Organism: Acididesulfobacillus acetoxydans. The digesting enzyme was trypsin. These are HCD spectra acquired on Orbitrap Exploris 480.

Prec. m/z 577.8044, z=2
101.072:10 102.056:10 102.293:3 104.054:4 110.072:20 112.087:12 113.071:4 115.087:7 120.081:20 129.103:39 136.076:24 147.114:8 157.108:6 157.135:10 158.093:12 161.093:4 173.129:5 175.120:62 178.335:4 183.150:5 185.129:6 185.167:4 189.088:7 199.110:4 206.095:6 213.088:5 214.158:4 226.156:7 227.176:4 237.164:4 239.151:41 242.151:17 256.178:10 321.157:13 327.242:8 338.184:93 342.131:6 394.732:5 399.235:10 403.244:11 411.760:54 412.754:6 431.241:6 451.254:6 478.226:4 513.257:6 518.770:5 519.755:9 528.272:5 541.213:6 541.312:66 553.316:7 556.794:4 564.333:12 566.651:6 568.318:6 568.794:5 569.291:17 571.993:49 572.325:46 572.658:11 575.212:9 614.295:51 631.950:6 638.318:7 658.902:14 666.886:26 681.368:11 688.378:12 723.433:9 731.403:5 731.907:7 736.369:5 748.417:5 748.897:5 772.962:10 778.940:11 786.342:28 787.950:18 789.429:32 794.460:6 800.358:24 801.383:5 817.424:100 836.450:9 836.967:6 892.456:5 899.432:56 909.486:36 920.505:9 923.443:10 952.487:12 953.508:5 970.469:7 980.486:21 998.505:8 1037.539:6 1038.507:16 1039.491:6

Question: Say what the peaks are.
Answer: E immonium 102.056, R-NH3 immonium 112.087, F immonium 120.081, Y immonium 136.076, y1-H2O 157.108, y1-NH3 158.093, y1 175.120, b2-NH3 239.151, b2 256.178, y2-NH3 321.157, y2 338.184, y8-NH3 2+ 519.755, y8 2+ 528.272, b5 541.312, p-H2O 2+ 568.794, p-NH3 2+ 569.291, y4 614.295, b6 688.378, y6 786.342, a7 789.429, b7 817.424, y7 899.432, b8 980.486, y8-NH3 1038.507

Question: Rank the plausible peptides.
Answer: VRLGDFEYR (0.99)
Probably co-isolated: RIEPGQLDQLLHRR [z=3] - b3 399.235, b5 553.316, b6 681.368, b7 794.460, b8 909.486, b9 1037.539